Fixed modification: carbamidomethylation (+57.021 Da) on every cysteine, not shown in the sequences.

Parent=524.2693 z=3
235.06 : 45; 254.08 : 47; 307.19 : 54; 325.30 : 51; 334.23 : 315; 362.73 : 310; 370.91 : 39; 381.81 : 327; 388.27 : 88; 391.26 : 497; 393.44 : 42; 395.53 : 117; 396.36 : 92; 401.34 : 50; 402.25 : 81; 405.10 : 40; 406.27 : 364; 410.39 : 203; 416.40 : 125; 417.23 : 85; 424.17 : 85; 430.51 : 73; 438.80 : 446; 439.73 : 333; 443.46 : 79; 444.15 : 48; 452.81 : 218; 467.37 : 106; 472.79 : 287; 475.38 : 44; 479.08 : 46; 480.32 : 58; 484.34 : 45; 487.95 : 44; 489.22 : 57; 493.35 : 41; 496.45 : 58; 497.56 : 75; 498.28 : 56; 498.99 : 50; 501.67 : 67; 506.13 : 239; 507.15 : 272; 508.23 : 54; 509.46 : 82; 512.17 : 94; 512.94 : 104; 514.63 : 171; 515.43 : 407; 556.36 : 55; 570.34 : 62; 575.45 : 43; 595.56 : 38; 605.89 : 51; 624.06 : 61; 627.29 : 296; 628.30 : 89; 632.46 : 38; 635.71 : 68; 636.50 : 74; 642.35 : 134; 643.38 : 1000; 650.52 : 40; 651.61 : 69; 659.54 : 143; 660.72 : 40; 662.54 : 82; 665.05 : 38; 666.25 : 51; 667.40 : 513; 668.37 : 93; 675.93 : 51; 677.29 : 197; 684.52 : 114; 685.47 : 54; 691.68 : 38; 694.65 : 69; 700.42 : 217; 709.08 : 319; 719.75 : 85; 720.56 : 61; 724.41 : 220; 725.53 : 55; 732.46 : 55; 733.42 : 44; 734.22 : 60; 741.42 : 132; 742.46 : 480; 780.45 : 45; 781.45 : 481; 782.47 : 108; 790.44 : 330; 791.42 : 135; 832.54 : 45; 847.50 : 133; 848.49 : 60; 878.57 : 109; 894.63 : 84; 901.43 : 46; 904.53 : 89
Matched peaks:
ion	m/z
y3	325.30
y5	570.34
y6	667.40
y6^2	334.23
y7	724.41
y7^2	362.73
y8	781.45
y8^2	391.26
y9^2	472.79
b5	556.36
b6	627.29
b7	790.44
b8	847.50
b8^2	424.17
b9	904.53
b9^2	452.81
b13^2	659.54
b14^2	709.08
b6+i	628.30
y6+i	668.37
y7+i	725.53
y8+i	782.47
b7+i	791.42
b8+i	848.49
Proposed peptide: IAHAYAYGGPNMAVK[Label:13C(6)15N(2)] (confidence 0.99)
Calculated monoisotopic mass: 1569.7853 Da; Error: +0.5 ppm; Share of listed intensity explained: 36%; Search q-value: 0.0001; Organism: Staphylococcus aureus; Observed mass: 1569.786 Da

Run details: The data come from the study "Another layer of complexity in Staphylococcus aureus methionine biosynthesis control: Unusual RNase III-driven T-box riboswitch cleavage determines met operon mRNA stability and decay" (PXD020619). Taxonomy: Staphylococcus aureus subsp. aureus str. Newman. Cleavage enzyme: trypsin. The method of fragmentation was CID. Fragment masses are of low resolution, good to about 0.5 m/z.